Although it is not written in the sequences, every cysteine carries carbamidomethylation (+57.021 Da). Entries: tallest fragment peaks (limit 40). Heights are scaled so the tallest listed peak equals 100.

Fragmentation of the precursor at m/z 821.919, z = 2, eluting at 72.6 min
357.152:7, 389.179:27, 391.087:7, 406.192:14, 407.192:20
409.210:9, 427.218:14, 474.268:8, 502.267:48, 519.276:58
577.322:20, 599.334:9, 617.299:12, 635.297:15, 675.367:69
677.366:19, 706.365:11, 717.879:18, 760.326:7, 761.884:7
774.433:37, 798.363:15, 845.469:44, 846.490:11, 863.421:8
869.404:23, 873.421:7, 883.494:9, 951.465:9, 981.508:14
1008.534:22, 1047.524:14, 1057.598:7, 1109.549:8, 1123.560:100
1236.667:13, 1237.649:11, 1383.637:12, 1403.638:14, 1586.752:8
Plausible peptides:
1. (pyro)-QPPTLDYAVGVLSGDK [confident]
Modifications: cyclisation to pyroglutamate on the N-terminus; Chemical formula: C74H115N17O25; Neutral mass: 1641.823 Da
Annotation:
* 389.179 = b4-H2O
* 406.192 = y4
* 407.192 = b4
* 427.218 = int(PTLD)
* 502.267 = b5-H2O
* 519.276 = y5
* 617.299 = b6-H2O
* 635.297 = b6
* 675.367 = y7
* 717.879 = y14++
* 774.433 = y8
* 798.363 = b7
* 845.469 = y9
* 869.404 = b8
* 1008.534 = y10
* 1123.560 = y11
* 1237.649 = b12

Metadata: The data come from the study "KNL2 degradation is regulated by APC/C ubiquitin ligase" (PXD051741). The sample under study is from Arabidopsis thaliana. Experimental condition: extract: IgG bead affinity purification, in-gel tryptic digest. The proteins underwent trypsin digestion. Instrument: maXis.